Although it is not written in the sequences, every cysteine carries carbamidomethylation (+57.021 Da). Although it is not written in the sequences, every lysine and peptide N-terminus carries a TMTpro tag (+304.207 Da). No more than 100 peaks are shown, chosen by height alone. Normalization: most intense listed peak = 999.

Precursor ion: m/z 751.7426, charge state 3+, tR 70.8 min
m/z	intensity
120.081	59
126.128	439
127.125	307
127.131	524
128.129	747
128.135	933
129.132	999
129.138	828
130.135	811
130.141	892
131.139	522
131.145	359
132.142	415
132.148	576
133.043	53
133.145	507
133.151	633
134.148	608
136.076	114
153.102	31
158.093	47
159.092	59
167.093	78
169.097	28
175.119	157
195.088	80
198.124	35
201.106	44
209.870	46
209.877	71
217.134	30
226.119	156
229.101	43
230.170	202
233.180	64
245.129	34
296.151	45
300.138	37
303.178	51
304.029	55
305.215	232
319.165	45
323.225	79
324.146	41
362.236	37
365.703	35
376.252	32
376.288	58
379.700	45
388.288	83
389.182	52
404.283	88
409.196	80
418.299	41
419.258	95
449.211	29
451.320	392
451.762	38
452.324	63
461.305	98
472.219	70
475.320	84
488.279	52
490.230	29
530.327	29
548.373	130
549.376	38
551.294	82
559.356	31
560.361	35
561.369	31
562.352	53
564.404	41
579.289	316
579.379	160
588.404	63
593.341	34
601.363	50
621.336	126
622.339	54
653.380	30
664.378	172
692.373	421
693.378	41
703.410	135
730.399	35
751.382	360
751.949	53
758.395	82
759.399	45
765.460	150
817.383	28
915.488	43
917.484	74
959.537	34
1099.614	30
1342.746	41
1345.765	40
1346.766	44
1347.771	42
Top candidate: NCIPQYTLGHWQK (prob. 99%)
Modified residues: only the fixed ones; Formula: C90[13C]14H159N23[15N]4O26S; Explained intensity: 76%; Bond coverage: 9 of 12; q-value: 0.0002; Protein's organism: Rattus norvegicus; Neutral mass: 2252.206 Da
Peak assignments:
- y1, 451.320
- y2, 579.379
- y3, 765.460
- y4(2+), 451.762
- y5, 959.537
- b1, 419.258
- b2, 579.289
- b3, 692.373
- b5, 917.484
- y2-H2O, 561.369
- y2-NH3, 562.352
- a2, 551.294
- a3, 664.378
- internal PQY, 389.182
- internal PQYT, 490.230
- imm(C(cam)), 133.043
- imm(Y), 136.076
- imm(W), 159.092
- cleaved tag, 305.215
- tag reporter, 126.128
- tag reporter, 127.125
- tag reporter, 127.131
- tag reporter, 128.129
- tag reporter, 128.135
- tag reporter, 129.132
- tag reporter, 129.138
- tag reporter, 130.135
- tag reporter, 130.141
- tag reporter, 131.139
- tag reporter, 131.145
- tag reporter, 132.142
- tag reporter, 132.148
- tag reporter, 133.145
- tag reporter, 133.151
- tag reporter, 134.148
- y1 13C, 452.324
- b3 13C, 693.378

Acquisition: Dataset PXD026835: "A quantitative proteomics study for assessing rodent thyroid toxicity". The sample derives from Rattus norvegicus. Recorded for this sample: strain: Wistar (RjHan:WI), male; material: liver; fraction: 1. The digestion used trypsin. The spectra come from Q Exactive HF, and fragmentation was by HCD.